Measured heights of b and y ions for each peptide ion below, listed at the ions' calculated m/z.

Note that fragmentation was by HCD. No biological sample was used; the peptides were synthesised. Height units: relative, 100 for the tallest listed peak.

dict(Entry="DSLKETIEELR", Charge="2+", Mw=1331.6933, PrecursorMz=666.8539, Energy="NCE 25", productMz=np.array([175.119, 203.066, 288.203, 316.150, 417.246, 444.245, 509.282, 546.288, 565.824, 573.288, 609.340, 659.372, 674.336, 760.420, 787.420, 889.463, 916.462, 1017.557, 1045.505, 1130.642]), ab=np.array([10, 9, 35, 3, 14, 8, 58, 16, 29, 21, 63, 18, 8, 53, 4, 100, 4, 29, 20, 2]), assignment=["y1+", "b2+", "y2+", "b3+", "y3+", "b4+", "y8++", "y4+", "y9++", "b5+", "y10++", "y5+", "b6+", "y6+", "b7+", "y7+", "b8+", "y8+", "b9+", "y9+"])

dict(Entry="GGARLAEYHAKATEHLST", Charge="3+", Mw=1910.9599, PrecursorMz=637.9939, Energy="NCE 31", productMz=np.array([120.066, 207.098, 320.182, 457.241, 478.241, 513.759, 577.807, 613.325, 629.315, 655.352, 728.371, 758.368, 796.900, 818.416, 853.442, 886.463, 957.500]), ab=np.array([14, 23, 5, 5, 64, 32, 14, 14, 27, 50, 23, 14, 100, 41, 18, 18, 18]), assignment=["y1+", "y2+", "y3+", "y4+", "b9++", "b10++", "b11++", "b12++", "y11++", "b7+", "b14++", "y7+", "b15++", "b8+", "b16++", "y8+", "y9+"])

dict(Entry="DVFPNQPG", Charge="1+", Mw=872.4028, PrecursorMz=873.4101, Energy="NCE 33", productMz=np.array([173.092, 215.103, 301.151, 362.171, 459.224, 512.246, 659.315, 701.325]), ab=np.array([32, 24, 19, 16, 18, 100, 18, 27]), assignment=["y2+", "b2+", "y3+", "b3+", "b4+", "y5+", "y6+", "b6+"])

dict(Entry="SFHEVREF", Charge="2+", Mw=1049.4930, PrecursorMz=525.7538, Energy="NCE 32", productMz=np.array([166.086, 235.108, 372.167, 378.693, 408.704, 443.214, 451.230, 482.238, 501.209, 550.298, 679.341, 816.400]), ab=np.array([2, 3, 10, 2, 100, 3, 5, 8, 4, 23, 44, 28]), assignment=["y1+", "b2+", "b3+", "b6++", "y6++", "b7++", "y3+", "y7++", "b4+", "y4+", "y5+", "y6+"])

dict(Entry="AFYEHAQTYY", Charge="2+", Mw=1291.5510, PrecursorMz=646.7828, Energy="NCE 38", productMz=np.array([182.081, 219.113, 345.145, 360.161, 382.176, 456.198, 511.219, 556.246, 611.264, 648.278, 719.315, 782.347, 847.373, 948.421, 1074.453]), ab=np.array([100, 33, 27, 1, 15, 2, 9, 6, 2, 73, 78, 2, 45, 14, 1]), assignment=["y1+", "b2+", "y2+", "b6++", "b3+", "y7++", "b4+", "b9++", "y9++", "b5+", "b6+", "y6+", "b7+", "b8+", "y8+"])